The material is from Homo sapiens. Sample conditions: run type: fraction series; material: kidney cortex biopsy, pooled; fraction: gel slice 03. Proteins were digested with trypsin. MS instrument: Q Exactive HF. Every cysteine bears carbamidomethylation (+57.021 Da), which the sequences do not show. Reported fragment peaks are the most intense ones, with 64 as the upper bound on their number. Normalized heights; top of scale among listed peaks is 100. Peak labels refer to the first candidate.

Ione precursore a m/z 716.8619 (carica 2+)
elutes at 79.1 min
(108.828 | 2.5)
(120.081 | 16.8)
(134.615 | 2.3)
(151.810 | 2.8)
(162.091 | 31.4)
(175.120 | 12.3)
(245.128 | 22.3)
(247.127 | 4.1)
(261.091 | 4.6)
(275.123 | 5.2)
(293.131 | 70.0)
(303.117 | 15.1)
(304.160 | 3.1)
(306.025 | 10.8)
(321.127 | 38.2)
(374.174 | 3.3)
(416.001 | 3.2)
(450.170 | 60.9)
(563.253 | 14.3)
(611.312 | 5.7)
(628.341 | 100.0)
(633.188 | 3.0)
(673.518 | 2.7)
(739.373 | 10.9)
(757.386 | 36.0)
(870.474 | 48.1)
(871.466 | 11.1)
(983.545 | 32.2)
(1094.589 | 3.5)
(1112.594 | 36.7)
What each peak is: y1 at 175.120, y2 at 304.160, y5 at 628.341, y6 at 757.386, y7 at 870.474, y8 at 983.545, y9 at 1112.594, b2 at 321.127, b3 at 450.170, b4 at 563.253, y5-NH3 at 611.312, y6-H2O at 739.373, y9-H2O at 1094.589, b2-H2O at 303.117, a2 at 293.131, Imm-F at 120.081
Candidate: (+26.02)-FM(+15.99)ELLEPLNER
Probability correct: 90%
Could also be: none
Mods: an acetaldehyde adduct on the N-terminus and oxidation on M2
Theoretical neutral mass: 1431.7068 Da
Mass error: +1.7 ppm
Cleavages seen: 7 of 10
Observed mass: 1431.709 Da